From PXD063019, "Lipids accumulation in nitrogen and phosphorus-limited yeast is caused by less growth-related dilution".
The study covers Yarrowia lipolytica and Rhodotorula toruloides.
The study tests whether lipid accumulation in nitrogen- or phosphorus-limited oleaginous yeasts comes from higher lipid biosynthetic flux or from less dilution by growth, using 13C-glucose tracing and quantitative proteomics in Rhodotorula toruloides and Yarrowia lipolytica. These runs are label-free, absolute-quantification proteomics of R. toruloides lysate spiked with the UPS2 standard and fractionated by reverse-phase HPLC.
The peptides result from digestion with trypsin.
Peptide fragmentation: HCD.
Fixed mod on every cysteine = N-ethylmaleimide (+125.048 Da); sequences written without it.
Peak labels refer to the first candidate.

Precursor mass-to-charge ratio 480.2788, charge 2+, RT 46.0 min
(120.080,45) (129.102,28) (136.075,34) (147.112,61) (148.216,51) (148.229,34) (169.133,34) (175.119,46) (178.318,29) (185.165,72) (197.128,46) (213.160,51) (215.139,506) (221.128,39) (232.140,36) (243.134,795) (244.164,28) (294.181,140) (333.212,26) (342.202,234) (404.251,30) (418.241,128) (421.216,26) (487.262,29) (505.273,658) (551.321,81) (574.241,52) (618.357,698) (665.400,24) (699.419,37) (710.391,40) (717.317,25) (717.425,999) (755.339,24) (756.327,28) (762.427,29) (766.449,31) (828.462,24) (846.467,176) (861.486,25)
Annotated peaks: y(1) (175.119) | y(2) (232.140) | y(4) (418.241) | y(5) (505.273) | y(6) (618.357) | y(7) (717.425) | y(8) (846.467) | b(2) (243.134) | b(3) (342.202) | y(5)-H2O (487.262) | y(7)-H2O (699.419) | y(8)-H2O (828.462) | a(2) (215.139) | internal VL-CO (185.165) | internal VL (213.160)
Peptide matches:
1. LEVLSSVGR (confidence 0.99)
Molecular formula: C41H74N12O14 | Precursor error: -1.8 ppm | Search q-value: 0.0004 | Observed mass: 958.543 Da | Stretches of unproven order: S6-V7
Another precursor seems to contribute: MRDNGPTIFASVK/3 at m/z 479.25, with y(1) (147.112) | y(3) (333.212) | y(4) (404.251) | y(5) (551.321) | b(5) (574.241)